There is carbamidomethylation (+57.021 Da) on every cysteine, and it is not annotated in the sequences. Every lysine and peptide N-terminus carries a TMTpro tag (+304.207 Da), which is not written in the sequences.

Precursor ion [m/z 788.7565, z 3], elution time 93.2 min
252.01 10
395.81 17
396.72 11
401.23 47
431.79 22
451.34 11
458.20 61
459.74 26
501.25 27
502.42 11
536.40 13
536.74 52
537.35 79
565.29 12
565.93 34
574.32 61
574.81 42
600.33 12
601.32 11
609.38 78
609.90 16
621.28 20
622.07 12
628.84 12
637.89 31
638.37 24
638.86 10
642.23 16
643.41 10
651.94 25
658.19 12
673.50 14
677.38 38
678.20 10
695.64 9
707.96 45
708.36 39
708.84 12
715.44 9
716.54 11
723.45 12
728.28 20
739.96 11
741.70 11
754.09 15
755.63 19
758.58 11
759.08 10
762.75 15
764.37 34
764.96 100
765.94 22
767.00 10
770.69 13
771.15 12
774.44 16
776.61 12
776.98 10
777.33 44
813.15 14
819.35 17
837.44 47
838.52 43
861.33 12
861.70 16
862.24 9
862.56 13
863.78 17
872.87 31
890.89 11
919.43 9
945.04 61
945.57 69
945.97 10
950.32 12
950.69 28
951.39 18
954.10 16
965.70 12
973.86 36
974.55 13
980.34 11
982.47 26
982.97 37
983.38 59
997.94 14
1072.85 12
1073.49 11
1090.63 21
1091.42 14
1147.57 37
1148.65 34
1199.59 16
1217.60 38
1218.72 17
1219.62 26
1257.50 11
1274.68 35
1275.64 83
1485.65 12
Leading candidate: MAAVLAGTAGPGLLDTYGPER, firm
Elemental formula: C98[13C]7H171N25[15N]2O32S; Mass error: -0.1 ppm; Matched intensity: 36%; Bonds covered: 9 of 20; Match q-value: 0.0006; Source protein: Monooxygenase (KY5_6676, A0A291QJQ1); Species: Streptomyces formicae; Stretches of unproven order: M1-V4, L5-T8, P11-L13, D15-T16, P19-R21
Annotated peaks: y11++ = 609.38; b10++ = 574.32; b17-H2O++ = 945.04; y4 = 458.20; y3 = 401.23; y7 = 837.44; b13++ = 707.96; y11 = 1217.60; b4 = 677.38; b10 = 1147.57; b18++ = 982.97; y12 = 1274.68; b14++ = 764.37; b10 isotope = 1148.65; b16++ = 872.87; y12++ = 637.89; b9 = 1090.63; y5 = 621.28; b14-H2O++ = 755.63; y7-H2O = 819.35; y11 isotope = 1218.72; b17++ = 954.10; y13++ = 673.50; b10-H2O++ = 565.29; y8 = 950.32; b4 isotope = 678.20

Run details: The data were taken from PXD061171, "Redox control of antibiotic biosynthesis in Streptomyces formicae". Source species: Streptomyces formicae. Digested with trypsin. The fragmentation method was CID, and the measurements were made on Orbitrap Eclipse. Fragment m/z values are accurate only to about 0.5.